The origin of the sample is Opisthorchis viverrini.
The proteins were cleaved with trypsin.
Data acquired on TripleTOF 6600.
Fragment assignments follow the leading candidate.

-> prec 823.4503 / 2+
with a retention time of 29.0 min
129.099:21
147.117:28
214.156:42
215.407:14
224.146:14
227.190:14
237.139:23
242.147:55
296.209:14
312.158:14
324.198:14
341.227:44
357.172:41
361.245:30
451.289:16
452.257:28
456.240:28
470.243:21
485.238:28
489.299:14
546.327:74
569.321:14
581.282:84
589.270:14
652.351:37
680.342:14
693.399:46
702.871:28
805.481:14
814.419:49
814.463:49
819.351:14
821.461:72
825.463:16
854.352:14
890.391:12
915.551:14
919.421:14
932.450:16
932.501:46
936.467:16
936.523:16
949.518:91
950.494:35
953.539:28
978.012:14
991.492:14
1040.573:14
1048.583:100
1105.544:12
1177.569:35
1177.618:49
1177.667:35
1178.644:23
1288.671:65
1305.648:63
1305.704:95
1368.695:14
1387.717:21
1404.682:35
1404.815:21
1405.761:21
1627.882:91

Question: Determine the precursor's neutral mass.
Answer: A neutral mass of 1644.886 Da follows from (m/z − 1.00728) × 2.

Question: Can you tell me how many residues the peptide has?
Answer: It has 14 residues.

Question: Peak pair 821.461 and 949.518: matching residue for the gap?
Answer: The step is 128.057; glutamine (Q) has residue mass 128.059 and matches it.

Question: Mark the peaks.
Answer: y1+ at 147.117, y3+ at 361.245, y4+ at 489.299, y5+ at 546.327, y6+ at 693.399, y7+ at 821.461, y8+ at 949.518, y9+ at 1048.583, y10+ at 1177.618, y11+ at 1305.704, y12+ at 1404.815, y12++ at 702.871, b2+ at 242.147, b3+ at 341.227, b7+ at 825.463, b8+ at 953.539, y8-NH3+ at 932.501, y11-NH3+ at 1288.671, y12-NH3+ at 1387.717, b2-H2O+ at 224.146, b3-NH3+ at 324.198, b4-NH3+ at 452.257, b5-NH3+ at 581.282, b6-NH3+ at 680.342, b8-NH3+ at 936.467, b12-H2O+ at 1368.695, a2+ at 214.156, precursor-H2O++ at 814.463, internal QEVQ at 485.238

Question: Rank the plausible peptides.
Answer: QLVQEVQQFGQTLK (confident)

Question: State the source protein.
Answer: Prominin (X801_06875, A0A1S8WS79), residues 566 to 579.

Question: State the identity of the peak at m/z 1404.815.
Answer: m/z 1404.815 is identified as y12+, representing the last 12 residues (VQEVQQFGQTLK), charge 1+.

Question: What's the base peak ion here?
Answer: m/z 1048.583, ion y9+, the last 9 residues (VQQFGQTLK), charge 1+.

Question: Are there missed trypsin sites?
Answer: It has none.